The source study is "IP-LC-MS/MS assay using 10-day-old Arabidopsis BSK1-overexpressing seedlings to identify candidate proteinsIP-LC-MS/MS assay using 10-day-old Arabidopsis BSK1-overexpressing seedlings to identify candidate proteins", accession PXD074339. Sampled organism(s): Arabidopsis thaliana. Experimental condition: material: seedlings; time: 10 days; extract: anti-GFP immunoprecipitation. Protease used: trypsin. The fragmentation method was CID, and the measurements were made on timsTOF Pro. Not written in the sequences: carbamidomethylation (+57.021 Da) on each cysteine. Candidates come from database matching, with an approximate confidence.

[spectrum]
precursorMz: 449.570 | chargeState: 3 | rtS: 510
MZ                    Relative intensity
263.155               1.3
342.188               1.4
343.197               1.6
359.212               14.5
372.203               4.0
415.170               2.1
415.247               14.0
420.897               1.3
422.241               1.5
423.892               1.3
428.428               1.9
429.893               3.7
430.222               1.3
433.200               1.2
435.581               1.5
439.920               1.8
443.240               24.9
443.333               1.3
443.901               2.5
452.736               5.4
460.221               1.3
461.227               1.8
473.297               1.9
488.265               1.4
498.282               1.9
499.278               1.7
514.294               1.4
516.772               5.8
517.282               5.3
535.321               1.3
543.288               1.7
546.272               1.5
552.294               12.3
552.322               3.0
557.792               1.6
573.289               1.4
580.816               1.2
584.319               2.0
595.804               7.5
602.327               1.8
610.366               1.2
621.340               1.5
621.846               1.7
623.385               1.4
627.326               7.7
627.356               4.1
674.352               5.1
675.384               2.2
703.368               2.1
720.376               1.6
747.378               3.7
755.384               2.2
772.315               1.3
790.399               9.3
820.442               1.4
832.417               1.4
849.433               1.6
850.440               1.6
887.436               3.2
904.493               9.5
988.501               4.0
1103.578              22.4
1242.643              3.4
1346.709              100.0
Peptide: SRAGAPYERPSR
P(correct): 99%
Next best: none
PTMs: none
Calculated monoisotopic mass: 1345.6851 Da
Explained intensity: 73%
Backbone bonds with an ion: 8 of 11
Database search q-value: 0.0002
Peak identities: {"y3-NH3": 342.188, "y3": 359.212, "b4": 372.203, "a5": 415.247, "b5": 443.240, "p-NH3 3+": 443.901, "y7 2+": 452.736, "y8 2+": 488.265, "y4-NH3": 498.282, "y9 2+": 516.772, "b10 2+": 543.288, "int(PYER)": 546.272, "y10 2+": 552.294, "y11-H2O 2+": 621.340, "y11-H2O 2+ iso1": 621.846, "y5-NH3": 627.326, "b7": 703.368, "y6-NH3": 790.399, "b8": 832.417, "y7-NH3": 887.436, "b9": 988.501, "y10": 1103.578, "y11-NH3": 1242.643, "p": 1346.709}